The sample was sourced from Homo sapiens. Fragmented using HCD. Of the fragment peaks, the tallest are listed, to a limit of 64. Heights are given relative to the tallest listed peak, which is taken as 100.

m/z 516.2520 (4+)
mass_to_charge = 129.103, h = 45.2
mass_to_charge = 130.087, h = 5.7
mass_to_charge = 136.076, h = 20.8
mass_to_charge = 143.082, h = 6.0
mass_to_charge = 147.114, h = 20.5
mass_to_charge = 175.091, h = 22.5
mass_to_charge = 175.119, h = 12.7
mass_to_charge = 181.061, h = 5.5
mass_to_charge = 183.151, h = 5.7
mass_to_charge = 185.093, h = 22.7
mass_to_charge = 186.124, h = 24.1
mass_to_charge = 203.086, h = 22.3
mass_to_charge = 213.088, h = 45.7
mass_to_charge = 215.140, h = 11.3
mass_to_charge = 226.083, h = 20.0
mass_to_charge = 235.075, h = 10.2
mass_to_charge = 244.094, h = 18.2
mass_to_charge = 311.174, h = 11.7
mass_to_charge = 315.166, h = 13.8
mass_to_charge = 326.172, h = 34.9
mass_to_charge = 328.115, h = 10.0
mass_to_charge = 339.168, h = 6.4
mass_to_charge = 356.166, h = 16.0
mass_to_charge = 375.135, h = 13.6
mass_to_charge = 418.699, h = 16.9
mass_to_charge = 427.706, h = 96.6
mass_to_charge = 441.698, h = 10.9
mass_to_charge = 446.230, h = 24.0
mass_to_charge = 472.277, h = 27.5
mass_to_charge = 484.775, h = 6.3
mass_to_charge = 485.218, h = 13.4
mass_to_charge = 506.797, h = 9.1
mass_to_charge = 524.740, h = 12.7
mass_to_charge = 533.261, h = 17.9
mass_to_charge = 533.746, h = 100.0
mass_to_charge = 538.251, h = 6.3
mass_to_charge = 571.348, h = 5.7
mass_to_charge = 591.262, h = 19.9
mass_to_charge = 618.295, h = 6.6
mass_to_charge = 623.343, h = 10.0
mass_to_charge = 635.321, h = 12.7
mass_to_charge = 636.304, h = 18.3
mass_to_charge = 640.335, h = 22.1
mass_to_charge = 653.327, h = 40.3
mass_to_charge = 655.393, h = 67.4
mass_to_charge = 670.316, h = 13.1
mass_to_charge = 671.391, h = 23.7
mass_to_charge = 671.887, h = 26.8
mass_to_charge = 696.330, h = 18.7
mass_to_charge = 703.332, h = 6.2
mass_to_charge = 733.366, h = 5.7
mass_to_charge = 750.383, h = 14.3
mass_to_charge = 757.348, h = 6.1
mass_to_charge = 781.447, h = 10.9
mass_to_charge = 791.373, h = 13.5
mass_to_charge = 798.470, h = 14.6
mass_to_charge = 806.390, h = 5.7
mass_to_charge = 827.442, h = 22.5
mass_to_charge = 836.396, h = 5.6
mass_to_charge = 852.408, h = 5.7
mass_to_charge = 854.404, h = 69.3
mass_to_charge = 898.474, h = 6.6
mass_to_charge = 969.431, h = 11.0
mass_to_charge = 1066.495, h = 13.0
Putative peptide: ENLGKEPLDPDPSHSPSDK
P(correct): 99%
Formula: C87H136N24O34; Theoretical neutral mass: 2060.9651 Da; Precursor error: +6.7 ppm; Explained intensity: 64%; Bonds covered: 12 of 18; Protein match: Torsin-1A-interacting protein 2 (TOR1AIP2, Q8NFQ8); Residues: 106-124; Taxon: Homo sapiens; Residues whose order the peaks leave open: E1-N2, L3-E6, P7-L8, S17-D18
Fragment annotation: 533.746 -> y10^2 | 427.706 -> y8^2 | 854.404 -> y8 | 213.088 -> internal DP | 129.103 -> y1-H2O | 653.327 -> b12^2 | 326.172 -> internal PLD | 186.124 -> internal GK | 446.230 -> y4 | 185.093 -> internal PS | 175.091 -> y3^2 | 147.114 -> y1 | 226.083 -> b2-H2O | 591.262 -> y11^2 | 696.330 -> y13^2 | 244.094 -> b2 | 533.261 -> y5 | 418.699 -> y8-H2O^2 | 356.166 -> y10^3 | 750.383 -> b7-H2O | 315.166 -> internal GKE | 485.218 -> y9^2 | 670.316 -> y6 | 1066.495 -> y10 | 524.740 -> y10-H2O^2 | 969.431 -> y9 | 328.115 -> internal DPD | 339.168 -> b3-H2O | 538.251 -> internal PLDPD | 757.348 -> y7 | 130.087 -> y1-NH3 | 836.396 -> y8-H2O